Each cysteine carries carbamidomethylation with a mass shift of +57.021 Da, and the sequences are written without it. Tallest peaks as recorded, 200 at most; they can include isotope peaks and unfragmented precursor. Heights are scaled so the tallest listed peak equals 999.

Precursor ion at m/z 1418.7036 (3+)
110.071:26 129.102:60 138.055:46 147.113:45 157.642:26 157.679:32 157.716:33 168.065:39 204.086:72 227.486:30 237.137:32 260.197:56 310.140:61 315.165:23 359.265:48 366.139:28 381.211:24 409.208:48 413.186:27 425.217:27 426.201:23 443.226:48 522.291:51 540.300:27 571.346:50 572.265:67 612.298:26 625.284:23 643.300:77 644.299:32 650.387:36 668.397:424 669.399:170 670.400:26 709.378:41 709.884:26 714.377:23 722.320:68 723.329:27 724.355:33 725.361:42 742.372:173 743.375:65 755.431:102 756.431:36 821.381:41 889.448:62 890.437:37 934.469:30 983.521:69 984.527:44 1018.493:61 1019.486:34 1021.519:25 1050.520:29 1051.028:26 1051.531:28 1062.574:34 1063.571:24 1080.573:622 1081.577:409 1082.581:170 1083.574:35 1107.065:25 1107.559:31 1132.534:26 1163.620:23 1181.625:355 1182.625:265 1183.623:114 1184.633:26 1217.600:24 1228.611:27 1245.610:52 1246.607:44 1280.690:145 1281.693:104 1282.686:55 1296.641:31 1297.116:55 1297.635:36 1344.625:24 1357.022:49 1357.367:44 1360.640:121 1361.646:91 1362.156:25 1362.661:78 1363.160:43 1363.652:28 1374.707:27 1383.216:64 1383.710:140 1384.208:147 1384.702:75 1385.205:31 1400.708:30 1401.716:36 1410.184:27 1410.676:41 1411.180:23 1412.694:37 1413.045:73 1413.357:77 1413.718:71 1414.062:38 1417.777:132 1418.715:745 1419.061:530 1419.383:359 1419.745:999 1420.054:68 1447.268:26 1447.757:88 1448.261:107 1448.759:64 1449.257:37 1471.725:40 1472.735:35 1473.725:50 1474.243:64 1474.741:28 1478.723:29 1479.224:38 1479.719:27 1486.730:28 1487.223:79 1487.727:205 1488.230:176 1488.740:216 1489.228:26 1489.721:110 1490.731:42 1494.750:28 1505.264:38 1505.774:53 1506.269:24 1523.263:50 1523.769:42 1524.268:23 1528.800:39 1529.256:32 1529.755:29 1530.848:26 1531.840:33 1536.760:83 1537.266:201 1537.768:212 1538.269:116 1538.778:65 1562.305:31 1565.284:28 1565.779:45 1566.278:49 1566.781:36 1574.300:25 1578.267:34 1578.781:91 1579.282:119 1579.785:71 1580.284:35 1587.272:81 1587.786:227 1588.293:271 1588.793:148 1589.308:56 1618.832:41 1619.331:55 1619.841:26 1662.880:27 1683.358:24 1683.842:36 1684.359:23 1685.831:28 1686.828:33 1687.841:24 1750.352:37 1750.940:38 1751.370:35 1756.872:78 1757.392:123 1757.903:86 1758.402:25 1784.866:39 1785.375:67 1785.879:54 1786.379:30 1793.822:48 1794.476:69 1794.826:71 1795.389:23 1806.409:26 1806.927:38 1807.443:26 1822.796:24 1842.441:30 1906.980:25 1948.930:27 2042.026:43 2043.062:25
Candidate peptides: no peptide assigned

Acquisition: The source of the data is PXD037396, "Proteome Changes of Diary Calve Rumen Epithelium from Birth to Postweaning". Organism: Bos taurus. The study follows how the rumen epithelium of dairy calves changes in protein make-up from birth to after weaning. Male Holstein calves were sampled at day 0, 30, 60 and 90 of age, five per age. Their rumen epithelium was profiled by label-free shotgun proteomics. Rumen epithelium ground in liquid nitrogen, lysed in urea buffer, reduced, alkylated, acetone precipitated, trypsin digested and C18 desalted. Label-free nanoLC-MS/MS on a C18 column with a Q Exactive HF, data-dependent top-40 HCD. Enzyme: trypsin. The spectra come from Q Exactive HF, and fragmentation was by HCD.